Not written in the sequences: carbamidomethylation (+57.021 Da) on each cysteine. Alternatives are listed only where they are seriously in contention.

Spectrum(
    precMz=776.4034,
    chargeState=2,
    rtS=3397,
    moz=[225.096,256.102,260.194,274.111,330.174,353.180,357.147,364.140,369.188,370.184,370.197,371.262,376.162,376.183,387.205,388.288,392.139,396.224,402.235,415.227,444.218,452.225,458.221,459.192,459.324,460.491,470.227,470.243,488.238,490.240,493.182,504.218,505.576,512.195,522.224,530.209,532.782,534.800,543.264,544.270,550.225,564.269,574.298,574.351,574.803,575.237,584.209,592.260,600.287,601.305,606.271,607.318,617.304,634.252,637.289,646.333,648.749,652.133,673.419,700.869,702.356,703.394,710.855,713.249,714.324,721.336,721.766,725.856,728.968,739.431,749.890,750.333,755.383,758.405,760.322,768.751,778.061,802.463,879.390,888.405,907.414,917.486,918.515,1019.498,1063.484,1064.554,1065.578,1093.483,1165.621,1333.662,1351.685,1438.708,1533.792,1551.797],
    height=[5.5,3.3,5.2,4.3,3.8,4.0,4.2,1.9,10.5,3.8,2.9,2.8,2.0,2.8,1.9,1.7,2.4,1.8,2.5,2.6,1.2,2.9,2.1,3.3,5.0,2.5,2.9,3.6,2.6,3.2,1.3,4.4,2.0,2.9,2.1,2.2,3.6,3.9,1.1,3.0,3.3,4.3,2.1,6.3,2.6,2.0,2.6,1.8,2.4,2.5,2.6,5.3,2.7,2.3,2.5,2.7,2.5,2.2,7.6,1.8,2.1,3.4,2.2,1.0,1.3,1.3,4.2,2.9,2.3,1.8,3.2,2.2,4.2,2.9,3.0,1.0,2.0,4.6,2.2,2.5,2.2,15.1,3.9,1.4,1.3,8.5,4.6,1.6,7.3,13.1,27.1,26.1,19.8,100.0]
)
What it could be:
#1 LSWSFEEVDAKLK - 99%
PTMs: none; Precursor error: -3.7 ppm; Intensity explained: 50%; Backbone bonds with an ion: 9 of 12; Neutral mass: 1550.792 Da; Residues whose order the peaks leave open: S4-E6, L12-K13
Annotated peaks:
  260.19 y2+
  388.29 y3+
  459.32 y4+
  574.35 y5+
  673.42 y6+
  802.46 y7+
  1165.62 y10+
  1351.69 y11+
  1438.71 y12+
  387.21 b3+
  750.33 b6+
  879.39 b7+
  1093.48 b9+
  371.26 y3-NH3+
  574.30 y10-H2O++
  574.80 y10-NH3++
  1333.66 y11-H2O+
  710.86 y12-H2O++
  369.19 b3-H2O+
  1551.80 prec+
  550.23 internal-WSFE

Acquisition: The proteins underwent trypsin digestion.